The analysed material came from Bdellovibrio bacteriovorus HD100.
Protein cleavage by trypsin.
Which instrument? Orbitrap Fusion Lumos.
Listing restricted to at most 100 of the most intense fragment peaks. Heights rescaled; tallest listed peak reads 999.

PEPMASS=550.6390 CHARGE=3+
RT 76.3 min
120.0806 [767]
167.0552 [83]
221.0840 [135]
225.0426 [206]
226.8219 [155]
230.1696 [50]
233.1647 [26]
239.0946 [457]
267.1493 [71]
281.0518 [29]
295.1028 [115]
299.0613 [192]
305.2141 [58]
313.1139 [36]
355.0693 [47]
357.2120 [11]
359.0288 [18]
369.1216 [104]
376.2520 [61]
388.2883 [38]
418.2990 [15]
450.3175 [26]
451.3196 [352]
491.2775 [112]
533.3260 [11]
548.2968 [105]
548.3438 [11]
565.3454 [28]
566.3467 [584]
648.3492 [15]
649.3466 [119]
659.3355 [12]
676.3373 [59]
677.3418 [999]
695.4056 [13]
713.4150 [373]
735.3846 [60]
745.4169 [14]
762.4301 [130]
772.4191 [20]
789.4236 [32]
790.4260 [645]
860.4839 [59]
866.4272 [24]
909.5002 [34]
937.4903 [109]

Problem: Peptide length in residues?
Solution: Its length is 9 residues.

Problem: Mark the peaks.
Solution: 451.32 [y1 +K[TMTpro]], 566.35 [y2 +D], 713.42 [y3 +F], 357.21 [y3^2], 860.48 [y4 +F], 376.25 [b1 +[TMTpro]-A], 491.28 [b2 +D], 548.30 [b3 +G], 677.34 [b4 +E], 790.43 [b5 +L], 937.49 [b6 +F], 695.41 [y3-H2O], 659.34 [b4-H2O], 772.42 [b5-H2O], 649.35 [a4], 762.43 [a5], 909.50 [a6], 120.08 [immonium F], 305.21 [intact tag]

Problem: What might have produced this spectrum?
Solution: [TMTpro]-ADGELFFDK[TMTpro]
Assignment confidence: 0.99

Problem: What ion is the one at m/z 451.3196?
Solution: m/z: 451.3196 | Ion: y1 | Description: the last residue (K), charge 1+

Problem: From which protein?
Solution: Electron transfer flavoprotein-ubiquinone oxidoreductase (etf-QO, Q6MPB3), residues 470 to 478.

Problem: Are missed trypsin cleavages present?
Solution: Zero missed sites.